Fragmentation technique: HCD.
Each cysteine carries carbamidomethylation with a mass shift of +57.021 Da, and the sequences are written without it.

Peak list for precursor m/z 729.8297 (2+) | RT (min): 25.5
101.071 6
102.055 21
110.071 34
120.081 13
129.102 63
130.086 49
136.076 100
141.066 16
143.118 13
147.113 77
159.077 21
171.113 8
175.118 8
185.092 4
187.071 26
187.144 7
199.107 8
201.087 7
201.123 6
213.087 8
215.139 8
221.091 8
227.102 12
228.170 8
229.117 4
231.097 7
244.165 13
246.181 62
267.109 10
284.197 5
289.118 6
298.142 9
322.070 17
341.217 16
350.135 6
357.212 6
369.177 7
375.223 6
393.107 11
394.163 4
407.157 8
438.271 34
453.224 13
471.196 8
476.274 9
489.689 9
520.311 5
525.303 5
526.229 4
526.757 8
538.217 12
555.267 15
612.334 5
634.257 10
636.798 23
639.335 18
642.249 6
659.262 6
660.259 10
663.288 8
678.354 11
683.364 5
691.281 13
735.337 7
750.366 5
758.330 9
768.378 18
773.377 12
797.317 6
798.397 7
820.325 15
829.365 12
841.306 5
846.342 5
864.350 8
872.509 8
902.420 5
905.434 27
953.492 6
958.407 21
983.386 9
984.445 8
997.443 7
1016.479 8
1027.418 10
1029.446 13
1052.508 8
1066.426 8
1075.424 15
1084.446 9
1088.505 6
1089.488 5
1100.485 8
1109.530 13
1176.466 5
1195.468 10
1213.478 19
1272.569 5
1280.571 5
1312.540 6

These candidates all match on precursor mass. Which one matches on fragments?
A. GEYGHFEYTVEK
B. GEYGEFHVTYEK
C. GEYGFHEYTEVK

C
In terms of matched b and y ions, the counts are 19 for A, 13 for B and 22 for C.

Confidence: 0.99
Marked peaks: 147.113 = y(1), 246.181 = y(2), 375.223 = y(3), 476.274 = y(4), 639.335 = y(5), 768.378 = y(6), 905.434 = y(7), 453.224 = y(7)++, 1052.508 = y(8), 526.757 = y(8)++, 1109.530 = y(9), 555.267 = y(9)++, 636.798 = y(10)++, 187.071 = b(2), 350.135 = b(3), 407.157 = b(4), 691.281 = b(6), 820.325 = b(7), 983.386 = b(8), 1084.446 = b(9), 1213.478 = b(10), 1312.540 = b(11), 129.102 = y(1)-H2O, 130.086 = y(1)-NH3, 228.170 = y(2)-H2O, 357.212 = y(3)-H2O, 750.366 = y(6)-H2O, 1066.426 = b(9)-H2O, 1195.468 = b(10)-H2O, 159.077 = a(2), 663.288 = a(6), 201.123 = int(EV-CO), 213.087 = int(TE-H2O), 221.091 = int(YG), 229.117 = int(EV), 231.097 = int(TE), 267.109 = int(HE), 394.163 = int(EYT), 471.196 = int(GFHE), 102.055 = imm. E, 110.071 = imm. H, 120.081 = imm. F, 136.076 = imm. Y